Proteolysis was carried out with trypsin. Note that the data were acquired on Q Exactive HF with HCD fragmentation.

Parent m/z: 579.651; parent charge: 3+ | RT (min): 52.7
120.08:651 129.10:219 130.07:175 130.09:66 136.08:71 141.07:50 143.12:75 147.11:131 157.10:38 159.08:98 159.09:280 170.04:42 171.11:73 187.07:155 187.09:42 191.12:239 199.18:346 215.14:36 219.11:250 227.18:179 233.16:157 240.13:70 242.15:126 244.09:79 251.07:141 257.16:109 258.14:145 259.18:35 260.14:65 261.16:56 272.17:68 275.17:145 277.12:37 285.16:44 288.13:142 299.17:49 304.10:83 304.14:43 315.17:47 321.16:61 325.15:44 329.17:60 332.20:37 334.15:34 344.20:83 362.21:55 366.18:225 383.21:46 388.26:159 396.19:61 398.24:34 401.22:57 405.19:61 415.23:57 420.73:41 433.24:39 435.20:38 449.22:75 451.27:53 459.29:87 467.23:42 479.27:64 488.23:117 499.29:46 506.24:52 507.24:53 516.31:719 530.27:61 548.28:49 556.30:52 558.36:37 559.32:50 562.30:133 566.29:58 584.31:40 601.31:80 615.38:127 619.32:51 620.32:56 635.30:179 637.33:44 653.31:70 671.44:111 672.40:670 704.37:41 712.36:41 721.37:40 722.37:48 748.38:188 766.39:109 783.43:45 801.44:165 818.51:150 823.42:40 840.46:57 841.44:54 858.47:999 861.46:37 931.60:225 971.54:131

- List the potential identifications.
  FAFITWIGEGVGALQK (0.99)

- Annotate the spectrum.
  - 120.08: Imm-F
- 129.10: y1-H2O
- 130.09: y1-NH3
- 143.12: internal-IG-CO
- 147.11: y1
- 157.10: internal-GV
- 159.08: internal-GE-CO
- 159.09: Imm-W
- 171.11: internal-IG
- 187.07: internal-GE
- 191.12: a2
- 215.14: internal-IT
- 219.11: b2
- 233.16: internal-FI-CO
- 242.15: internal-LQ
- 244.09: internal-GEG
- 257.16: y2-H2O
- 258.14: y2-NH3
- 260.14: internal-TW-CO
- 261.16: internal-FI
- 275.17: y2
- 285.16: internal-GVGA
- 288.13: internal-TW
- 332.20: internal-AFI
- 344.20: internal-FIT-H2O
- 362.21: internal-FIT
- 366.18: b3
- 383.21: internal-ITW-H2O
- 388.26: y3
- 401.22: internal-ITW
- 420.73: y9-H2O^2+
- 433.24: internal-AFIT
- 451.27: a4
- 459.29: y4
- 479.27: b4
- 499.29: y5-NH3
- 516.31: y5
- 562.30: b5-H2O
- 615.38: y6
- 672.40: y7
- 748.38: b6-H2O
- 766.39: b6
- 783.43: y8-H2O
- 801.44: y8
- 840.46: y9-H2O
- 841.44: y9-NH3
- 858.47: y9
- 861.46: b7-H2O
- 971.54: y10

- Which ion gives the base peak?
  The peak at m/z 858.47 is the ion y9, which here means the last 9 residues (GEGVGALQK), charge 1+.

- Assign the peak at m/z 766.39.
  The annotation at m/z 766.39 is b6, which stands for the first 6 residues (FAFITW), charge 1+.